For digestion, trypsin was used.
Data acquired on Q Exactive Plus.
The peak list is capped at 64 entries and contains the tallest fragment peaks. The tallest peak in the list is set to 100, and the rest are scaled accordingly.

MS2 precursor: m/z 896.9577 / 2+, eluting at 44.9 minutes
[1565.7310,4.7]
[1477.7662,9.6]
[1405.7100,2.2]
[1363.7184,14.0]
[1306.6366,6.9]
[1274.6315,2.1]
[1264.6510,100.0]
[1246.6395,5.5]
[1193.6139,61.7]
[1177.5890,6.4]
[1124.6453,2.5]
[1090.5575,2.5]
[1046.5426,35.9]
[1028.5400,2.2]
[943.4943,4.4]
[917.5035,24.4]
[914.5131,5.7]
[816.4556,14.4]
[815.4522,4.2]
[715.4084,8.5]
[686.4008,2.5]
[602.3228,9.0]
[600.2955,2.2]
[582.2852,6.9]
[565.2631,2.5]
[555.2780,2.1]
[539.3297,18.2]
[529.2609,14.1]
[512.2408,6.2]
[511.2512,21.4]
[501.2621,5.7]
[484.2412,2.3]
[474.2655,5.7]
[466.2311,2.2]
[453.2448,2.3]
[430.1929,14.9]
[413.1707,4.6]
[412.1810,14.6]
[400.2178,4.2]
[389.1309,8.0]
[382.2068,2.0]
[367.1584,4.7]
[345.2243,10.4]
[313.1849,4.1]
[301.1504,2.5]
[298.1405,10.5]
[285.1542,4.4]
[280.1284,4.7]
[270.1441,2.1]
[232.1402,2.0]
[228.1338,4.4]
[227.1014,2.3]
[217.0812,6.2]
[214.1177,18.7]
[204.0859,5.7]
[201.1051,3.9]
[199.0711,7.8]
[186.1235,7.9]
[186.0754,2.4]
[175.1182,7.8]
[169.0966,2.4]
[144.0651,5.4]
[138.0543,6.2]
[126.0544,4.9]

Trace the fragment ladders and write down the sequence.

Neutral mass 1791.901 Da (precursor m/z 896.9577, 2+).

y-ion ladder, read starting at the C-terminus, from H2O plus a proton (19.018):
y1 175.1182: +156.1004 = R
y3 345.2243: +170.1061 = a gap that could be A + V, or G + L/I
y4 474.2655: +129.0412 = E
y5 602.3228: +128.0573 = Q
y6 715.4084: +113.0856 = L/I
y7 816.4556: +101.0472 = T
y8 917.5035: +101.0479 = T
y9 1046.5426: +129.0391 = E
y10 1193.6139: +147.0713 = F
y11 1264.6510: +71.0371 = A
y12 1363.7184: +99.0674 = V
y13 1477.7662: +114.0478 = N
Remaining mass between the last y ion and MH+: 315.14 = an unassigned stretch

Take a proton (1.007) as the start and read the b series from the N-terminus:
b2 217.0812: +216.0739 = a gap that could be D + T, or E + S
b4 430.1929: +213.1117 = a gap that could be G + R, or N + V
b5 529.2609: +99.0680 = V
b6 600.2955: +71.0346 = A

From b 217.0812, y 1477.7662 and the neutral mass: 99.07 = V

So far the sequence reads {216.0739}VNVAFETTLQE{170.1061}R, with masses in place of the unread parts. Any L could be I.

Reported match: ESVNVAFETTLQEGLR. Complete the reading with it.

The gap of 216.0739 is ES, calculated 216.075.
The gap of 170.1061 is GL, calculated 170.106.
Total: 1791.900 Da calculated, 1791.901 Da from the precursor.

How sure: very strong
Annotated peaks: y1 175.1182, int VN-CO 186.1235, b2-H2O 199.0711, int VN 214.1177, b2 217.0812, int NVA 285.1542, b3-H2O 298.1405, int SVN 301.1504, int VNV 313.1849, y3 345.2243, int SVNV 400.2178, b4-H2O 412.1810, b4 430.1929, y4 474.2655, a5 501.2621, b5-H2O 511.2512, b5 529.2609, b6-H2O 582.2852, b6 600.2955, y5 602.3228, y6 715.4084, y7 816.4556, y8 917.5035, y9-H2O 1028.5400, y9 1046.5426, y10 1193.6139, y11-H2O 1246.6395, y11 1264.6510, y12 1363.7184, y13 1477.7662